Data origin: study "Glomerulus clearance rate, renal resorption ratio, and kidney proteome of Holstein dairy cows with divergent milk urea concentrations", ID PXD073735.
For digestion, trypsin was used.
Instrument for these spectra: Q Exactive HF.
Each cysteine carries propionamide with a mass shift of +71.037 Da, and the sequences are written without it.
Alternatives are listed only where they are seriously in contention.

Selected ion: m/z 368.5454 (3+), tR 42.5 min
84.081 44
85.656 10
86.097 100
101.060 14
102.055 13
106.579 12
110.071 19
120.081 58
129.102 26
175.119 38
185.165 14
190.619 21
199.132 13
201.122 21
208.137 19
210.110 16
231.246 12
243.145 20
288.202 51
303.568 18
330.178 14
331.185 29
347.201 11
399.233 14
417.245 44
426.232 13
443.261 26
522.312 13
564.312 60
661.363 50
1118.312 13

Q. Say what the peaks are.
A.
  86.097 imm L/I
  564.312 y4
  120.081 imm F
  288.202 y2
  661.363 y5
  417.245 y3
  84.081 imm K-17
  175.119 y1
  331.185 y5(2+)
  443.261 b4
  201.122 internal SI
  243.145 b2
  330.178 b3
  399.233 y3-18
  102.055 imm E
  426.232 b4-17

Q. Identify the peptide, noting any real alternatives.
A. KNSIPFELR
Certainty: confident, 99%
Not ruled out: none